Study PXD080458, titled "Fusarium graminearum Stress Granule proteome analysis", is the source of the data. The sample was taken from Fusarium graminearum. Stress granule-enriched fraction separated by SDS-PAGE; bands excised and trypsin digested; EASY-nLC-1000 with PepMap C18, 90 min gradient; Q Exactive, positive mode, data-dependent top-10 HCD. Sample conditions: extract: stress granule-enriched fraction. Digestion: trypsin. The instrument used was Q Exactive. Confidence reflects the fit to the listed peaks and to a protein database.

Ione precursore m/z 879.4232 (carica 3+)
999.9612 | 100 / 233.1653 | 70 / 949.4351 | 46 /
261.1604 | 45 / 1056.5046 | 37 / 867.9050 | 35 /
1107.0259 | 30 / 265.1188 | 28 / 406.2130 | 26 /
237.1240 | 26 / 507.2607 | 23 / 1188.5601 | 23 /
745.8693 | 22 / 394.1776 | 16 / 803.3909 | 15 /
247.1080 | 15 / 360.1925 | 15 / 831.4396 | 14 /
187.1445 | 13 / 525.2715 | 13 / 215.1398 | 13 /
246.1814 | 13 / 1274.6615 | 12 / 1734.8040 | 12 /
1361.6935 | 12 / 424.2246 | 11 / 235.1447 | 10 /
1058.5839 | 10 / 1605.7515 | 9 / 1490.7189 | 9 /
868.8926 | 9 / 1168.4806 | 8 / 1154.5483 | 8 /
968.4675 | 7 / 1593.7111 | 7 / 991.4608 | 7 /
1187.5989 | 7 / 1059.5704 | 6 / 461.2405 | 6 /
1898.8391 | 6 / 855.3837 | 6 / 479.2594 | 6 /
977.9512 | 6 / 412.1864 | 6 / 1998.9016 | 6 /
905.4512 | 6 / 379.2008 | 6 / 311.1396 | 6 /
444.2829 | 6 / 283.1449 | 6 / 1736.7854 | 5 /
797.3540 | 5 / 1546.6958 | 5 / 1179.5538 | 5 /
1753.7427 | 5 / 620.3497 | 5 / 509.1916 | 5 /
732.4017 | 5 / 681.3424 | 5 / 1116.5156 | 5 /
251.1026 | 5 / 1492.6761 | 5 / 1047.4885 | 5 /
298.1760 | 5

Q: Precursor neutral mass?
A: 2635.248 Da; that is (m/z − 1.00728) times 3.

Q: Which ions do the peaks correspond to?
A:
y2 +VK: 246.1814
y3 +C[Carbamidomethyl]: 406.2130
y7: 831.4396
y9 +AR: 1058.5839
y11 +SE: 1274.6615
y12 +S: 1361.6935
y12++: 681.3424
y13 +E: 1490.7189
y13++: 745.8693
y14 +D: 1605.7515
y14++: 803.3909
y15 +E: 1734.8040
y15++: 867.9050
y16++ +Y: 949.4351
y17 +T: 1998.9016
y17++: 999.9612
y18++ +I: 1056.5046
y19++ +T: 1107.0259
y20++ +Y: 1188.5601
b2 +LF: 261.1604
b3 +Y: 424.2246
b4 +T: 525.2715
y18-H2O++: 1047.4885
y20-H2O++: 1179.5538
b4-H2O: 507.2607
b5-H2O: 620.3497
a2: 233.1653
int. TI-CO: 187.1445
int. TI: 215.1398
int. YT-CO: 237.1240
int. YT-H2O: 247.1080
int. YT: 265.1188
int. FY-CO: 283.1449
int. FY: 311.1396
int. FYT-H2O: 394.1776
int. FYT: 412.1864
int. TYED: 509.1916

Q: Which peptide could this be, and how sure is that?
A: LFYTITYEDESSEARPTNIC[Carbamidomethyl]VK
Assignment confidence: confident
Not ruled out: n/a

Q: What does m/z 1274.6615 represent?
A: The ion y11 accounts for m/z 1274.6615: the last 11 residues (SEARPTNICVK), charge 1+.